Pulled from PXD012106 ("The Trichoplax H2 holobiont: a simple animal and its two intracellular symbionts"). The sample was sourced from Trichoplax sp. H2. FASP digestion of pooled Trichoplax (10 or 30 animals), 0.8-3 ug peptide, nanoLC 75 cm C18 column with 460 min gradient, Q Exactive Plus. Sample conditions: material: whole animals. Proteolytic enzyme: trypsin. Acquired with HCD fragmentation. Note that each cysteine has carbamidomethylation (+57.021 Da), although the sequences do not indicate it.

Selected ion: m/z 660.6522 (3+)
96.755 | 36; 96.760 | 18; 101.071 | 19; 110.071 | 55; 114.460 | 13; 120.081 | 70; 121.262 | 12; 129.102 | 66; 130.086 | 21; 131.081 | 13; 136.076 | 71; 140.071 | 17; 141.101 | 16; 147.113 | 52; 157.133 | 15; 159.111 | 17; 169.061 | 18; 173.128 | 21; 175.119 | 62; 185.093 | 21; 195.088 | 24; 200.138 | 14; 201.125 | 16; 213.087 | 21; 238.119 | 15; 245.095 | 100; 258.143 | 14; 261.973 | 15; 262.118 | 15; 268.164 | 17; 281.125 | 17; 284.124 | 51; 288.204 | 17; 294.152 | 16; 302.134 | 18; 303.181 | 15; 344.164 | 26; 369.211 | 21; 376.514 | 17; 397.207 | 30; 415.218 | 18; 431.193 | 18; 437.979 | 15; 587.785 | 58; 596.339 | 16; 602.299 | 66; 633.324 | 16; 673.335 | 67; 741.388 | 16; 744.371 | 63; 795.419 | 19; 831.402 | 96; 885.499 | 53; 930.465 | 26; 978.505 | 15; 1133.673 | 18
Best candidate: ETALLYDPM(ox)VSAAGNQQR
Confidence: confident, 99%
Modified residues: oxidation on M9
Molecular formula: C83H134N24O30S
Error: -3.6 ppm
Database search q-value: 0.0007
Residues the ladder does not order: E1-A3, L5-D7, P8-M9, G14-Q16
Peak labels: 101.071 [Imm-Q] | 136.076 [Imm-Y] | 175.119 [y1+] | 213.087 [b2-H2O+] | 258.143 [int(VSA)] | 284.124 [b3-H2O+] | 302.134 [b3+] | 303.181 [y2+] | 344.164 [int(PM(ox)V)] | 397.207 [b4-H2O+] | 415.218 [b4+] | 431.193 [int(PM(ox)VS)] | 587.785 [y11++] | 602.299 [y5+] | 673.335 [y6+] | 744.371 [y7+] | 831.402 [y8+] | 930.465 [y9+]